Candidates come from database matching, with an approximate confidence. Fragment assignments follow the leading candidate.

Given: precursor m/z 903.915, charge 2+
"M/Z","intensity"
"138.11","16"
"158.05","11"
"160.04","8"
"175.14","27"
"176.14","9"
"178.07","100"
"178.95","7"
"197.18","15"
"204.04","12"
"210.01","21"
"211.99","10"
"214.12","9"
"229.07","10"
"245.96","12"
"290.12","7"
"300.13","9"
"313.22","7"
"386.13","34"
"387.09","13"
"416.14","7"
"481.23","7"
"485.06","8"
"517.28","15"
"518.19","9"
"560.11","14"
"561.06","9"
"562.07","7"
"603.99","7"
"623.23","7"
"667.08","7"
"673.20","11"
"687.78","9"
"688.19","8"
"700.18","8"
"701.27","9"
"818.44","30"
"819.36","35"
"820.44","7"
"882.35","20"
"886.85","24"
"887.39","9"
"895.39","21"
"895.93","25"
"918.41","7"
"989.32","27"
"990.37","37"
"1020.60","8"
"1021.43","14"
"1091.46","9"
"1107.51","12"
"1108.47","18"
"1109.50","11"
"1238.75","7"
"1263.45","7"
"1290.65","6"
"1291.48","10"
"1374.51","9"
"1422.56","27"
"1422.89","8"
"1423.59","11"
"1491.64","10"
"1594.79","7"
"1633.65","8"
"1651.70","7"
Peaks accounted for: 386.13: b4 | 818.44: y8 | 175.14: y1 | 989.32: b10 | 197.18: b2-NH3 | 517.28: y5 | 387.09: b4 13C | 1107.51: y11 | 158.05: y1-NH3 | 229.07: y2-NH3 | 214.12: b2 | 1374.51: b14-NH3 | 300.13: y3-NH3 | 700.18: b7 | 1020.60: y10 | 416.14: y4 | 1290.65: b13
Proposed sequence: GRGDGQESSDTAETVAAR
Conf.: 0.99
Chemical formula: C69H115N25O32
Bonds covered: 8 of 17
Precursor neutral mass: 1805.815 Da
Residues the ladder does not order: G1-R2, G3-D4, G5-E7, S9-D10, T11-E13, V15-A17

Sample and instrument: Proteins were proteolysed with trypsin. Fragmented by HCD. Fragments were measured at unit resolution, so match them within 0.5 m/z.